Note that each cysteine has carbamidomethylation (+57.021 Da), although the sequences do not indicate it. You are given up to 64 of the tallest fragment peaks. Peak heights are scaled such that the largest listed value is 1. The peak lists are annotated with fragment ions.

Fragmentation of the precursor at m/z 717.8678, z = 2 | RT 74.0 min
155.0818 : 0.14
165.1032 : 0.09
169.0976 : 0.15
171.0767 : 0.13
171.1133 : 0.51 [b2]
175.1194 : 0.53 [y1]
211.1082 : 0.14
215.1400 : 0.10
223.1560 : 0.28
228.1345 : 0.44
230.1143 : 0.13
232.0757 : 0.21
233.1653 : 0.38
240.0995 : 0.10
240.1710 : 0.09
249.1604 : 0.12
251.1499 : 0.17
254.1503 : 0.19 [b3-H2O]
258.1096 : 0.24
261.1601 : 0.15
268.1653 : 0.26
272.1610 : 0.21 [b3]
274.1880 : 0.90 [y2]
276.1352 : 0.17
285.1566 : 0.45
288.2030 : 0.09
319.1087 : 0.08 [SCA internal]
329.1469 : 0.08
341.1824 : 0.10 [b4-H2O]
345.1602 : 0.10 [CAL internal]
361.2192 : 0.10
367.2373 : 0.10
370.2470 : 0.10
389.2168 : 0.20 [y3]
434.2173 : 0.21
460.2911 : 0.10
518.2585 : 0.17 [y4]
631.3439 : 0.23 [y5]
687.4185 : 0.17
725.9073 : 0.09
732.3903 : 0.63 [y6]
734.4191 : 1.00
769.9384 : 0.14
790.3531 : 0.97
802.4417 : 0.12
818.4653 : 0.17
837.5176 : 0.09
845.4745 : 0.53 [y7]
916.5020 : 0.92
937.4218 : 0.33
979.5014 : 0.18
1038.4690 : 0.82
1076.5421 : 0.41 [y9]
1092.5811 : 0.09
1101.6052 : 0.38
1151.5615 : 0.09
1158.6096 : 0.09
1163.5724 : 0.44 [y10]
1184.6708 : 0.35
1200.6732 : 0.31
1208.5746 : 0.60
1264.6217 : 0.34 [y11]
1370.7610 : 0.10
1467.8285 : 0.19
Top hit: AVTSCALTLEDVR
Conf.: high, 99%
Modified residues: only the fixed ones | Molecular formula: C59H103N17O22S | Calculated monoisotopic mass: 1433.7184 Da | Intensity explained: 32% | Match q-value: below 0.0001 | Observed mass: 1433.721 Da | Order not shown by the fragments: A1-V2, C5-A6

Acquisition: Organism: Bombyx mori. The sample: material: whole animal; time: pupa, day 3 post-pupation; stage: pupa. The protein sample was treated with trypsin for digestion. Which instrument and fragmentation? Orbitrap Exploris 480 and HCD.